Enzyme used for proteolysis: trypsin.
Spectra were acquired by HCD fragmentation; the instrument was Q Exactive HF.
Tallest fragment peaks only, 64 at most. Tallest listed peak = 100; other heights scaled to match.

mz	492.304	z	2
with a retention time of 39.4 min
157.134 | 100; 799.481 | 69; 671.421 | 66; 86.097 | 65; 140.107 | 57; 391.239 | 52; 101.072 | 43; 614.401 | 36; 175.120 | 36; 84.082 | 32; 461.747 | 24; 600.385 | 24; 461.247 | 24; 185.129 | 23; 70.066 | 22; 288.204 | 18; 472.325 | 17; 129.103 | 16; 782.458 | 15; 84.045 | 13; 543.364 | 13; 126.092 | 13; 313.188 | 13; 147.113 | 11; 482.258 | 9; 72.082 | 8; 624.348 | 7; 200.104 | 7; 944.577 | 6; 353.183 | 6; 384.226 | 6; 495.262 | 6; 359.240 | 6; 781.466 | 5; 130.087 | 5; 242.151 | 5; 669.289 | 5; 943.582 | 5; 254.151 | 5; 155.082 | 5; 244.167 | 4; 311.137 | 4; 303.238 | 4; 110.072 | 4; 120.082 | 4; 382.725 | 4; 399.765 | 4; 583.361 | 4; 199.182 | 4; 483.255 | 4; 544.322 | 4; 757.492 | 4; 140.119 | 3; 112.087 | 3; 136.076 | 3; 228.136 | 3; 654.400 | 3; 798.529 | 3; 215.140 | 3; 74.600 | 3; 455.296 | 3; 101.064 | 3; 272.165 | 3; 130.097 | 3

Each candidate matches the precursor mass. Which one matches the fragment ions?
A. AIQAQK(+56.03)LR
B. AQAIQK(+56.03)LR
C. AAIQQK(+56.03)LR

Which one? A, AIQAQK(+56.03)LR. The counts of b and y ions that match are 9 for A, 6 for B and 5 for C.

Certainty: strong
Peaks accounted for: 84.045 is imm. Q-NH3, 86.097 is imm. L/I, 101.072 is imm. Q, 112.087 is imm. R-NH3, 157.134 is a2, 175.120 is y1, 185.129 is b2, 200.104 is int. QA, 242.151 is int. IQ, 288.204 is y2, 313.188 is b3, 384.226 is b4, 455.296 is y3-NH3, 472.325 is y3, 495.262 is b5-NH3, 583.361 is y4-NH3, 600.385 is y4, 654.400 is y5-NH3, 671.421 is y5, 782.458 is y6-NH3, 799.481 is y6